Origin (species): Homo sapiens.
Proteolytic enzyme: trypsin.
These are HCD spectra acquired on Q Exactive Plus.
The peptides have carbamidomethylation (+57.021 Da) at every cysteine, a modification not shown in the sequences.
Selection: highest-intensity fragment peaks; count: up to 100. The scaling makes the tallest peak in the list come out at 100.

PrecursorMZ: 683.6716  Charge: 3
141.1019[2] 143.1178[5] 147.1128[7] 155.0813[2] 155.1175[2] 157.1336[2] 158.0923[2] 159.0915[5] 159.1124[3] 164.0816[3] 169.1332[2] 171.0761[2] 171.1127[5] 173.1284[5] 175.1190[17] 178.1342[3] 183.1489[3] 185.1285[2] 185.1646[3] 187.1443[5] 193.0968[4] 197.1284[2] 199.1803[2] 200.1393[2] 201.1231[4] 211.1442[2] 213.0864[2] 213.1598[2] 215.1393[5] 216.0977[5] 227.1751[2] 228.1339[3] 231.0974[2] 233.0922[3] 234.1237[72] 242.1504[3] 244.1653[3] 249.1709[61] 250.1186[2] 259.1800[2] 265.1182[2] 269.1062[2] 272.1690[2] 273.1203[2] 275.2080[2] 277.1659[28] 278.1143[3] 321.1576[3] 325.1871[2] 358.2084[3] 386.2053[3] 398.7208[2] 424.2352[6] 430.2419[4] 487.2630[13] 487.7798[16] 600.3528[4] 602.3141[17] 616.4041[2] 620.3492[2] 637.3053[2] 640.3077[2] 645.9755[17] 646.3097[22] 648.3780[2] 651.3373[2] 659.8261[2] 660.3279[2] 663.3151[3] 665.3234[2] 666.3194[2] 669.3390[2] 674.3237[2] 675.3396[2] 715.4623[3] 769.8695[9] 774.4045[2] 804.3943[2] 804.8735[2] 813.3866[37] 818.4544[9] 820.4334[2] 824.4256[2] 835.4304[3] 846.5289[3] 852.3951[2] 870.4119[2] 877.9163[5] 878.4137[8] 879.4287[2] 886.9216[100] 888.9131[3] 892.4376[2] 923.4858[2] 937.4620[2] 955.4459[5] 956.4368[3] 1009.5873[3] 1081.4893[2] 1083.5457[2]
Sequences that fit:
1. [Delta:H(2)C(2)]-IHFSGYDNDRPGNLVYR (80%)
Observed mass: 2047.993 Da
Annotated peaks:
- y15++, 886.9216
- a2, 249.1709
- y14++, 813.3866
- b2, 277.1659
- y1, 175.1190
- y10++, 602.3141
- y8++, 487.7798
- y7, 818.4544
- y13++, 769.8695
- y15-NH3++, 878.4137
- b3, 424.2352
- y16++, 955.4459
- y15-H2O++, 877.9163
- int. NL, 228.1339
- y2-NH3, 321.1576
- int. LV-CO, 185.1646
- y1-NH3, 158.0923
- y11++ M+1, 660.3279
- y16+++, 637.3053
- y11++, 659.8261
- int. LV, 213.1598
- int. NL-CO, 200.1393
- y14-NH3++, 804.8735
- int. PG, 155.0813